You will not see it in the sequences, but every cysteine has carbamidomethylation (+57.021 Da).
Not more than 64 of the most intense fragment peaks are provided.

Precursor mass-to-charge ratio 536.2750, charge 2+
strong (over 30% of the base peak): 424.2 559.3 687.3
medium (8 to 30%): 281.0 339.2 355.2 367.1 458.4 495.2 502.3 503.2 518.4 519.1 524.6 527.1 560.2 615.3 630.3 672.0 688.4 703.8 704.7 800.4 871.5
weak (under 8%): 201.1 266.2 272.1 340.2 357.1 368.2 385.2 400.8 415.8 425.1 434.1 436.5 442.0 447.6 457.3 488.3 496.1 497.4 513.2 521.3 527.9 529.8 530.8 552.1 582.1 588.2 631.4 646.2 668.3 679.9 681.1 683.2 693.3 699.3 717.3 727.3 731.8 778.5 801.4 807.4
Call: EAALGAGFSDK(+6), very strong
PTMs: a heavy SILAC label on K11 | Calculated mass: 1070.5340 Da | Precursor error: +1.4 ppm | Intensity explained: 60% | Bond coverage: 7 of 10 | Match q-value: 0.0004 | Taxon: Mus musculus | Order not shown by the fragments: E1-A2, S9-K11
Peaks accounted for: 687.3: y7+ | 559.3: y5+ | 424.2: b5-H2O+ | 688.4: y7+ iso1 | 495.2: b6-H2O+ | 367.1: b4-H2O+ | 630.3: y6+ | 800.4: y8+ | 502.3: y4+ | 527.1: precursor-H2O++ | 871.5: y9+ | 560.2: y5+ iso1 | 355.2: y3+ | 496.1: b6-H2O+ iso1 | 801.4: y8+ iso1 | 272.1: b3+ | 425.1: b5-H2O+ iso1 | 513.2: b6+ | 699.3: b8-H2O+ | 385.2: b4+ | 631.4: y6+ iso1 | 368.2: b4-H2O+ iso1 | 717.3: b8+ | 201.1: b2+

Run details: Organism(s): Mus musculus. Sample details: treatment: pulsed SILAC heavy lysine diet. Digestion was done with trypsin. The peptide ions were fragmented by CID. Low-resolution MS/MS; allow 0.5 m/z on fragment masses.